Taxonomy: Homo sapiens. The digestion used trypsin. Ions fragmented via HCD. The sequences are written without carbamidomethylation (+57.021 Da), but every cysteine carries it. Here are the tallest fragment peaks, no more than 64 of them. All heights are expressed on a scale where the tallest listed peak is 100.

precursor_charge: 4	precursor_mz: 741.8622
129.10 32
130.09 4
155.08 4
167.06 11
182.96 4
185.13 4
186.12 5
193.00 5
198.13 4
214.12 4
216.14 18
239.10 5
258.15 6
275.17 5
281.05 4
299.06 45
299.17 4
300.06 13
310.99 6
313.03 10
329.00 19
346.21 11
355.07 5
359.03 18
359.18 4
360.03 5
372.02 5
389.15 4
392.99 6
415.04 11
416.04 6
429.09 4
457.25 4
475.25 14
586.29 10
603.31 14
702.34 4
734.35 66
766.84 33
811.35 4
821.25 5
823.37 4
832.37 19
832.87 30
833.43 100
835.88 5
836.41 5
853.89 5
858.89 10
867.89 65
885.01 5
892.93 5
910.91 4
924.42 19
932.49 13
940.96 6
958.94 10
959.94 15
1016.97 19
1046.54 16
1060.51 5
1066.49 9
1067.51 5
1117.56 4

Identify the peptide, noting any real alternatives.
  SKPDKDLLM(+15.99)EEDDMALANVVMQEAQK: good, 95%

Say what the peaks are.
129.10 y1-18, 130.09 y1-17, 185.13 int AL, 186.12 int NV-28, 198.13 b2-18, 214.12 int NV, 216.14 b2, 258.15 y2-17, 275.17 y2, 299.17 int LAN, 346.21 y3, 359.18 int VMQ, 389.15 int MQE, 457.25 y4-18, 475.25 y4, 586.29 y5-17, 603.31 y5, 734.35 y6, 766.84 b13^2, 823.37 b14-18^2, 832.37 b14^2, 832.87 b14^2 M+1, 833.43 y7, 858.89 b15-18^2, 867.89 b15^2, 924.42 b16^2, 932.49 y8, 959.94 b17^2, 1016.97 b18^2, 1046.54 y9, 1066.49 b19^2, 1117.56 y10

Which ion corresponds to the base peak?
The peak at m/z 833.43 comes from y7, that is, the last 7 residues (VMQEAQK), charge 1+.

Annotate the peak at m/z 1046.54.
Peak m/z 1046.54 -> y9: the last 9 residues (NVVMQEAQK), charge 1+.

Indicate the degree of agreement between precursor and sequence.
The calculated m/z equals 741.8554; accordingly, the error equals +9.1 ppm.